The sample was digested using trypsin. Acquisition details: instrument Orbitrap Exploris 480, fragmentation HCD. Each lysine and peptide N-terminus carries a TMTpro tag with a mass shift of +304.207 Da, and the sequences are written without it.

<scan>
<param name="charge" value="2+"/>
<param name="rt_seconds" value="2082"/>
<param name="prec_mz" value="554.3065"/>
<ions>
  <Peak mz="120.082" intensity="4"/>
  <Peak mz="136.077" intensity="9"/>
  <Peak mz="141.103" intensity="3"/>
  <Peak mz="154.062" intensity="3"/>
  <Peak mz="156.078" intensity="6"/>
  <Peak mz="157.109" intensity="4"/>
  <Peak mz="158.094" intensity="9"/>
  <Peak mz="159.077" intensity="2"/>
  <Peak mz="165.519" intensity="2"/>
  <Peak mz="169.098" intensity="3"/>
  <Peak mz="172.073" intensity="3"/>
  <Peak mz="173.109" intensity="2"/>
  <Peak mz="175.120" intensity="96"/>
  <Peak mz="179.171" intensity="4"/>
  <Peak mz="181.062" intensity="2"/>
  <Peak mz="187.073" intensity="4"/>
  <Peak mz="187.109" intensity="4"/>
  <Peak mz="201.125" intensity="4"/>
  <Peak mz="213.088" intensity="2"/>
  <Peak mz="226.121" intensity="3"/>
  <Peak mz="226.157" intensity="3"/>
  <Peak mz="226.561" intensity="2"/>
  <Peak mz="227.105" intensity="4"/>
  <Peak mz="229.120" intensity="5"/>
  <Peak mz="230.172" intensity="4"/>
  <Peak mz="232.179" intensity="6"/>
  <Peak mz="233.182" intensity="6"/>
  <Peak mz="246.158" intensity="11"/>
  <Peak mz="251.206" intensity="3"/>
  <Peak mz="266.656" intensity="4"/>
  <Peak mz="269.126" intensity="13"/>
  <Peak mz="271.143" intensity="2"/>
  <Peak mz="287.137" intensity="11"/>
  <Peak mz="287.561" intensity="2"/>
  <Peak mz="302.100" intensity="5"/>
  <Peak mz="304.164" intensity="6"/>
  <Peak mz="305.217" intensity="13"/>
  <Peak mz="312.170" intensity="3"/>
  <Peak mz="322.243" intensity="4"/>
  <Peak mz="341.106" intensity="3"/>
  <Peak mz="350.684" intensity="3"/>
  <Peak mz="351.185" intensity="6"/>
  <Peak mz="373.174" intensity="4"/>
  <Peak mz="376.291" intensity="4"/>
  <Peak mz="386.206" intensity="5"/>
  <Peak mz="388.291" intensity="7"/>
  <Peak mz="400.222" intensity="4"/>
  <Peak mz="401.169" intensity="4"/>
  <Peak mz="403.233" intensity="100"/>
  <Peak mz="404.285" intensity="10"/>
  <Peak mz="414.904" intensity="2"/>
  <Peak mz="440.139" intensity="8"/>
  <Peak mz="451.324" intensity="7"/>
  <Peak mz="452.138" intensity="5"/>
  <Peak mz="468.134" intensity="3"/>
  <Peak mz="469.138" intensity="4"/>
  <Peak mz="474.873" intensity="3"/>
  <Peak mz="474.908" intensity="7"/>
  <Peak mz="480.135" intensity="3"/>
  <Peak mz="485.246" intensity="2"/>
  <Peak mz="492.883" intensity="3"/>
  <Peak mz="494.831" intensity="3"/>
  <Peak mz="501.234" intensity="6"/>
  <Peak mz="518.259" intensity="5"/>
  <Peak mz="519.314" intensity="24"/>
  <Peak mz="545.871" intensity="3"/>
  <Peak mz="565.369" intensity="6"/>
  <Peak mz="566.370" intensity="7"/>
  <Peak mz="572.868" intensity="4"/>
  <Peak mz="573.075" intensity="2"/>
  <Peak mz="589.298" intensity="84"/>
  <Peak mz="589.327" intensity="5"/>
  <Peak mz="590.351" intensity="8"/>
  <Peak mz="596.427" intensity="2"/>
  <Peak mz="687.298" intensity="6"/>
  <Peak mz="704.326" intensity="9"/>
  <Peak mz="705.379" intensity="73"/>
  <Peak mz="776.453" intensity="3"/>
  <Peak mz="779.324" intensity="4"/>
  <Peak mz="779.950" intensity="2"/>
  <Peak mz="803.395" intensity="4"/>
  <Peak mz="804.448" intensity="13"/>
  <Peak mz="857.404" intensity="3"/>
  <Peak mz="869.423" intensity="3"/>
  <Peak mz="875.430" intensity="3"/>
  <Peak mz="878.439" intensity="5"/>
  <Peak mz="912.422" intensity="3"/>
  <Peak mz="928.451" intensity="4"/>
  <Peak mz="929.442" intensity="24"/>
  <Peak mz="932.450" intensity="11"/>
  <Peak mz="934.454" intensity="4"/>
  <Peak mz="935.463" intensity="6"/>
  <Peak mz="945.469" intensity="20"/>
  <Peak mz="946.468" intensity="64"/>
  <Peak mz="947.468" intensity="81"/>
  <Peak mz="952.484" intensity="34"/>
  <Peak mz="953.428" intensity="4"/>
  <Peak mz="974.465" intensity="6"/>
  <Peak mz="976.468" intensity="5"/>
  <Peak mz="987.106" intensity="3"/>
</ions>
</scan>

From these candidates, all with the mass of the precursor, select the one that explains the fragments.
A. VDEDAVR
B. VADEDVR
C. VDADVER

The peptide is VDADVER (C). Tally of matched b and y ions: 5 for A, 5 for B and 11 for C.

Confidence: almost certain, 99%
Ions assigned: {"403.233": "y3", "175.120": "y1", "589.298": "y5", "705.379": "b4", "519.314": "b2", "305.217": "cleaved tag", "804.448": "b5", "287.137": "y2-NH3", "404.285": "b1", "158.094": "y1-NH3", "704.326": "y6", "590.351": "b3", "501.234": "y4-NH3", "304.164": "y2", "687.298": "y6-NH3", "386.206": "y3-NH3", "229.120": "internal-VE", "518.259": "y4", "302.100": "internal-DAD", "201.125": "internal-VE-CO", "187.073": "internal-DA", "376.291": "a1", "401.169": "internal-DADV", "157.109": "y1-H2O", "776.453": "a5", "159.077": "internal-DA-CO"}